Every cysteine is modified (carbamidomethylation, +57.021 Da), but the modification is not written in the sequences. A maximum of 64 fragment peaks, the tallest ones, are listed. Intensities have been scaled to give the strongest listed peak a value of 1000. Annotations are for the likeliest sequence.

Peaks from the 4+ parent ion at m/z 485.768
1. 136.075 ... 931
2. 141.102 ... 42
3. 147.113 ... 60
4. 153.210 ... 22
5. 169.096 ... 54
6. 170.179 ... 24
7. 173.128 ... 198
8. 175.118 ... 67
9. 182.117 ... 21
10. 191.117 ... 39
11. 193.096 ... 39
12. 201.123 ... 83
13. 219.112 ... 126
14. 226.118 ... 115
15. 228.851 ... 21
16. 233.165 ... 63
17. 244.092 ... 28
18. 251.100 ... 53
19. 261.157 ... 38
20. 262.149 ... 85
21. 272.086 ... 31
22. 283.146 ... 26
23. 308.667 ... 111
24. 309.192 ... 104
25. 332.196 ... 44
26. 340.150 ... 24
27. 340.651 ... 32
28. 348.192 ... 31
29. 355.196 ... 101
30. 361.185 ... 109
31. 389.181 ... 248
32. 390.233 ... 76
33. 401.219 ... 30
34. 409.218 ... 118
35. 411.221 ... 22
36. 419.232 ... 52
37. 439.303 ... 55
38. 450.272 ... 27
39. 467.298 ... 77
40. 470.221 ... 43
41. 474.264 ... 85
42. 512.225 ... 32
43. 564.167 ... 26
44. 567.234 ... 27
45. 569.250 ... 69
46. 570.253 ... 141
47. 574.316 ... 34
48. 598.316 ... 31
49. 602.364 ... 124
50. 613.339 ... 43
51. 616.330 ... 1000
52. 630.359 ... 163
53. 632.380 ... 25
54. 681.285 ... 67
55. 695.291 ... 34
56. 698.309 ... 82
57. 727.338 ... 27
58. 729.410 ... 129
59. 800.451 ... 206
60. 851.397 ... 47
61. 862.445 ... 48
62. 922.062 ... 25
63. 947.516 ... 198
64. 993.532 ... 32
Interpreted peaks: immonium Y (136.075); int(PA-CO) (141.102); y1 (147.113); int(PA) (169.096); int(SL-CO) (173.128); int(FA-CO) (191.117); int(SL) (201.123); int(FA) (219.112); int(PAG) (226.118); int(LF-CO) (233.165); int(YS) (251.100); int(LF) (261.157); y5^2 (308.667); int(LFA) (332.196); int(SLF) (348.192); int(PEK) (355.196); int(PAGY) (389.181); y3 (390.233); int(AIPE) (411.221); a5 (439.303); b5-NH3 (450.272); b5 (467.298); int(PEKD) (470.221); y8^2 (474.264); y10^2 (574.316); y5-H2O (598.316); a6 (602.364); b6-NH3 (613.339); y5 (616.330); b6 (630.359); y6 (729.410); y7 (800.451); b8-H2O (862.445); y8 (947.516); b9 (993.532)
Top candidate: KIPAGYYSLFAIPEKDK
How sure: 99%
Mods: none
Cleavages seen: 9 of 16
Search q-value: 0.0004

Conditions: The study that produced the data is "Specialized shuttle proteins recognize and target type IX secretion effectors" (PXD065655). The sample was prepared from Flavobacterium johnsoniae. Recorded for this sample: strain: CJ1827 (streptomycin-resistant derivative of ATCC 17061); material: cell lysate; medium: Casitone Yeast Extract (CYE); extract: anti-GFP co-immunoprecipitation after DSSO cross-linking. Proteolysis was carried out with trypsin. The experiment used Q Exactive Plus as its mass spectrometer. Fragments with a clear isotope pattern were recalculated as singly charged ions.